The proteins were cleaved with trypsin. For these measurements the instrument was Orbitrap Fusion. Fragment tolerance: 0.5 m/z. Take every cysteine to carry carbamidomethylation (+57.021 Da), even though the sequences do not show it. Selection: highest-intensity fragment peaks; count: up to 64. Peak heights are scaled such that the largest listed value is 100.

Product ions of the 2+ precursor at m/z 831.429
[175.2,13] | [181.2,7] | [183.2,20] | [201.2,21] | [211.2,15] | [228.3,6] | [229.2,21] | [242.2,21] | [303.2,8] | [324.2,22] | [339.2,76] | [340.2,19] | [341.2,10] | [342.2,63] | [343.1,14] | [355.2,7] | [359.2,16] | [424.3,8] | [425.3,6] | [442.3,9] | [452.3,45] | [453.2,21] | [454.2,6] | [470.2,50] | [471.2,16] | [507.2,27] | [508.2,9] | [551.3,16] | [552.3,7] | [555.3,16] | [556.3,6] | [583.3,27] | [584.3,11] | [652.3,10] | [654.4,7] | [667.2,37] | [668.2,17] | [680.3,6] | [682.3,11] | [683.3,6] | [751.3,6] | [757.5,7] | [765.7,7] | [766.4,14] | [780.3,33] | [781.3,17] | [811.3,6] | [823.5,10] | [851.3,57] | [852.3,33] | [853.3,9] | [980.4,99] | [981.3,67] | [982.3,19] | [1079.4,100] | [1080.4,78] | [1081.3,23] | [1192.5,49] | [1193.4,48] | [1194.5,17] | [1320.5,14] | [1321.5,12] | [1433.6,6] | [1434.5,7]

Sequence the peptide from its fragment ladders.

The precursor sits at m/z 831.429 with charge 2+, so the neutral mass is 1660.843 Da.

Series: y; read from: C-terminus; start: water plus a proton (19.018):
y1 175.2: +156.2 = R
y2 303.2: +128.0 = K/Q
y4 507.2: +204.0 = perhaps F + G, or G + M(+15.99) (order unknown)
y5 667.2: +160.0 = C(+57.02)
y6 780.3: +113.1 = L/I
y7 851.3: +71.0 = A
y8 980.4: +129.1 = E
y9 1079.4: +99.0 = V
y10 1192.5: +113.1 = L/I
y11 1320.5: +128.0 = K/Q
y12 1433.6: +113.1 = L/I
MH+ minus the last y ion: 228.3 = perhaps D + L/I, or E + V, or M + P, or N + N (order unknown)

Reading the b ions from the N-terminus, with a proton (1.007) as the start:
b2 229.2: +228.2 = perhaps D + L/I, or E + V, or M + P, or N + N (order unknown)
b3 342.2: +113.0 = L/I
b4 470.2: +128.0 = K/Q
b5 583.3: +113.1 = L/I
b6 682.3: +99.0 = V
b7 811.3: +129.0 = E

Result: (228.2 Da)L(K/Q)LVEALC(204.0 Da)(K/Q)R, incomplete where a mass is shown. Each L may be isoleucine.

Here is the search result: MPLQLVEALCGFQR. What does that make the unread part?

228.2 Da is MP, whose residues add up to 228.093.
204.0 Da is GF, whose residues add up to 204.090.
Total: 1660.843 Da calculated, 1660.843 Da from the precursor.

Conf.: almost certain, 99%
Peak annotations:
1079.4,y9
980.4,y8
1080.4,y9 M+1
981.3,y8 M+1
342.2,b3
851.3,y7
470.2,b4
1192.5,y10
452.3,b4-H2O
667.2,y5
780.3,y6
852.3,y7 M+1
583.3,b5
507.2,y4
324.2,b3-H2O
229.2,b2
201.2,a2
781.3,y6 M+1
668.2,y5 M+1
555.3,a5
471.2,b4 M+1
1320.5,y11
766.4,y13++
175.2,y1
1321.5,y11 M+1
682.3,b6
584.3,b5 M+1
508.2,y4 M+1
442.3,a4
303.2,y2
654.4,a6
683.3,b6 M+1
1433.6,y12
811.3,b7